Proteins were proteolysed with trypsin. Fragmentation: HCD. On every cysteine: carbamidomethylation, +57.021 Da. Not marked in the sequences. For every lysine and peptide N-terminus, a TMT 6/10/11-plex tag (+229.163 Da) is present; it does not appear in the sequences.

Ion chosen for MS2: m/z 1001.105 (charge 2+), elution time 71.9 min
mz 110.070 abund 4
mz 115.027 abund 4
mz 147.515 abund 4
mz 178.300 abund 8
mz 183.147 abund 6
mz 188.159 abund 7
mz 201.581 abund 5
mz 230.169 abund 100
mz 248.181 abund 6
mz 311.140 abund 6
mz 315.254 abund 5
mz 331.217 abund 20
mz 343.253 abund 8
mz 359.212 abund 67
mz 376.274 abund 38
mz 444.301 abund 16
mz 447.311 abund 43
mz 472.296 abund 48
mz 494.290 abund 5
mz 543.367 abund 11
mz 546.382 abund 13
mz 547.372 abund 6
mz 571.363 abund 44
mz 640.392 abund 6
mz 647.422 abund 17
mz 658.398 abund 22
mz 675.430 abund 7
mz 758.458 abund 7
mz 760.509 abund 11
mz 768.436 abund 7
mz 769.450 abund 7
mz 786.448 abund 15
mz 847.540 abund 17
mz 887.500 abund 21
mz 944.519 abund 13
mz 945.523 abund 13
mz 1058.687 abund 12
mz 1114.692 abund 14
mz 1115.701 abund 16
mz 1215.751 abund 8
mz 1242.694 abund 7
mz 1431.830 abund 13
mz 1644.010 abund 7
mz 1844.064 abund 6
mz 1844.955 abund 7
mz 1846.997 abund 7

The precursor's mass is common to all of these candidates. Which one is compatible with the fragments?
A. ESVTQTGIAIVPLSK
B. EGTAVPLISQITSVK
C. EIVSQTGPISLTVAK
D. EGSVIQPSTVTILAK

Candidate C, EIVSQTGPISLTVAK. Matched b and y ions by option: 2 for A, 2 for B, 15 for C and 3 for D.

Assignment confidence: 99%
Annotation: 230.169: intact tag; 331.217: a1; 359.212: b1; 376.274: y1; 444.301: a2; 447.311: y2; 472.296: b2; 543.367: a3; 546.382: y3; 571.363: b3; 640.392: b4-18; 647.422: y4; 658.398: b4; 758.458: a5; 760.509: y5; 768.436: b5-18; 786.448: b5; 847.540: y6; 887.500: b6; 944.519: b7; 945.523: b7 isotope; 1114.692: y9; 1115.701: y9 isotope; 1215.751: y10